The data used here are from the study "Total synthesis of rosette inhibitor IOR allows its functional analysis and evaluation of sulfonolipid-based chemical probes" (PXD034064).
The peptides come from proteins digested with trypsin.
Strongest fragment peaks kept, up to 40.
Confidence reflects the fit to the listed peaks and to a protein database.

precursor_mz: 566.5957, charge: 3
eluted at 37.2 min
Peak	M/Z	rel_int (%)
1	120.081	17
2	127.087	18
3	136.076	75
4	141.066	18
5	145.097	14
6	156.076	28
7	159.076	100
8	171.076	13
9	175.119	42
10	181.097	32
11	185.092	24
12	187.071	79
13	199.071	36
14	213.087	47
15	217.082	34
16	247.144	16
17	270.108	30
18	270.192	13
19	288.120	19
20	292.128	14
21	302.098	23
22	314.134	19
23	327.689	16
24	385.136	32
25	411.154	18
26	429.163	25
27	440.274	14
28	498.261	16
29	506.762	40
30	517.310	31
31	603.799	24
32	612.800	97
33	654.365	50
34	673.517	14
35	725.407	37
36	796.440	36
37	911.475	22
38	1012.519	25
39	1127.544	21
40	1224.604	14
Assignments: a2+ at 159.076 | y1+ at 175.119 | internal-PD-CO at 185.092 | b2+ at 187.071 | internal-DT-H2O at 199.071 | internal-PD at 213.087 | internal-DT at 217.082 | internal-ADT-H2O at 270.108 | internal-ADT at 288.120 | b3+ at 302.098 | internal-PDT at 314.134 | y6++ at 327.689 | b4-H2O+ at 385.136 | internal-PDTD at 429.163 | y10++ at 506.762 | y5+ at 517.310 | y12-H2O++ at 603.799 | y12++ at 612.800 | y6+ at 654.365 | y7+ at 725.407 | y8+ at 796.440 | y9+ at 911.475 | y10+ at 1012.519 | y11+ at 1127.544 | y12+ at 1224.604
Sequences that fit: {"DADTAPDTDAAHSALAR": "99%"}
Modified residues: none | Calculated mass: 1696.7653 Da | Mass error: +0.0 ppm | Intensity explained: 74% | Bond coverage: 11 of 16 | Species: Salpingoeca rosetta | Neutral mass: 1696.765 Da | Stretches of unproven order: D1-A2, T4-A5, S13-A16